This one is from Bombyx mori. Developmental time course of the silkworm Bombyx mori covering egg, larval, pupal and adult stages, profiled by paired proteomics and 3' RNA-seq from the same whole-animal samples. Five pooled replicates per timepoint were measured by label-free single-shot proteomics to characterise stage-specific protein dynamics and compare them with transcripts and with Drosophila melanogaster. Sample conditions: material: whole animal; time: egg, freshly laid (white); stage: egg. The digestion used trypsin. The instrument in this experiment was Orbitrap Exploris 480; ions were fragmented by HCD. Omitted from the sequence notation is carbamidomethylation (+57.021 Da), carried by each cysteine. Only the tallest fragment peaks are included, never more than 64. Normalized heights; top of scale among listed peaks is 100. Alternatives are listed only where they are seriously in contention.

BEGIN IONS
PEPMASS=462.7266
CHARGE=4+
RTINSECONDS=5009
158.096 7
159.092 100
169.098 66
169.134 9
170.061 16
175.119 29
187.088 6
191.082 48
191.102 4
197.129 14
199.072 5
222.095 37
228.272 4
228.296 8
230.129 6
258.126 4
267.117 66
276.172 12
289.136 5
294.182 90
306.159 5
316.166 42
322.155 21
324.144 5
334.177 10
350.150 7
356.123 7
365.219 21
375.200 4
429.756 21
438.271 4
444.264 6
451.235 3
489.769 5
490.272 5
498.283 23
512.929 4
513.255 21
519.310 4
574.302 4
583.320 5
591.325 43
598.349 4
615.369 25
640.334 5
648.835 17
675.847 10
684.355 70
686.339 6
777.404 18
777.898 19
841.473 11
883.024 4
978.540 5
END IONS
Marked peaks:
y1	175.119
y2	306.159
y5	615.369
y7^2+	429.756
y8^2+	498.283
y9^2+	591.325
y10^2+	648.835
y11^2+	684.355
y12^2+	777.404
y2-NH3	289.136
y5-NH3	598.349
y7-NH3	841.473
y8-NH3	978.540
y8-NH3^2+	489.769
y10-NH3^2+	640.334
y11-NH3^2+	675.847
a2	267.117
PV-CO internal	169.134
PV internal	197.129
WA-CO internal	230.129
WA internal	258.126
YW-CO internal	322.155
WH internal	324.144
YW internal	350.150
immonium W	159.092
y8-NH3^2+ M+1	490.272
Peptide candidates:
#1 MYWADWHSRPVIMR, 99%
Mods: none
Chemical formula: C85H122N24O19S2
Monoisotopic mass: 1846.8759 Da
Precursor error: +0.7 ppm
Intensity explained: 53%
Cleavages seen: 9 of 13
Precursor neutral mass: 1846.877 Da
Order taken from the database: M1-Y2, S8-R9, P10-I12